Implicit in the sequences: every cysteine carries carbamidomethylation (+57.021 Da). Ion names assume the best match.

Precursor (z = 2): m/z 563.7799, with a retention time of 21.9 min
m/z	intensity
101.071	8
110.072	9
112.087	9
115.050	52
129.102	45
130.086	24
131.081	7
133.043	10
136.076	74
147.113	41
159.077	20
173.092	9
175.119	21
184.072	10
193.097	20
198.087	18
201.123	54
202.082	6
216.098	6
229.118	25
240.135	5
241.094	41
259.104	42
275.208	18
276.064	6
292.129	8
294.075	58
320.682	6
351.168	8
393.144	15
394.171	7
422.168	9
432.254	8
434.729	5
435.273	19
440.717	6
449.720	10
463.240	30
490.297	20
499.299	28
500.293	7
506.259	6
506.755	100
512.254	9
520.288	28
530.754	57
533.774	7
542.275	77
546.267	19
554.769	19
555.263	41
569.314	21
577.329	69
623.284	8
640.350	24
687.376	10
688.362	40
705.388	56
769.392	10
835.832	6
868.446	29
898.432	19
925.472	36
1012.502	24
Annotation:
  147.113 y(1) +K
  275.208 y(2) +K
  490.297 y(4) +SQ
  577.329 y(5) +S
  705.388 y(6) +Q
  868.446 y(7) +Y
  434.729 y(7)++
  925.472 y(8) +G
  463.240 y(8)++
  1012.502 y(9) +S
  506.755 y(9)++
  115.050 b(1) +[+43.0058]-A
  202.082 b(2) +S
  259.104 b(3) +G
  422.168 b(4) +Y
  129.102 y(1)-H2O
  130.086 y(1)-NH3
  687.376 y(6)-H2O
  688.362 y(6)-NH3
  184.072 b(2)-H2O
  241.094 b(3)-H2O
  394.171 a(4)
  554.769 prec-H2O++
  555.263 prec-NH3++
  198.087 int QS-H2O
  216.098 int QS
  292.129 int YQ
  101.071 immonium Q
  136.076 immonium Y
What it could be:
1) [+43.0058]-ASGYQSSQKK [99%]
Molecular formula: C46H75N15O18; Explained intensity: 58%; Backbone bonds with an ion: 8 of 9; Residues the ladder does not order: S7-Q8

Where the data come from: Organism of origin: Homo sapiens. Recorded for this sample: material: cell line; strain: KURAMOCHI. Peptides were produced with trypsin as the protease. How were the ions fragmented? By HCD.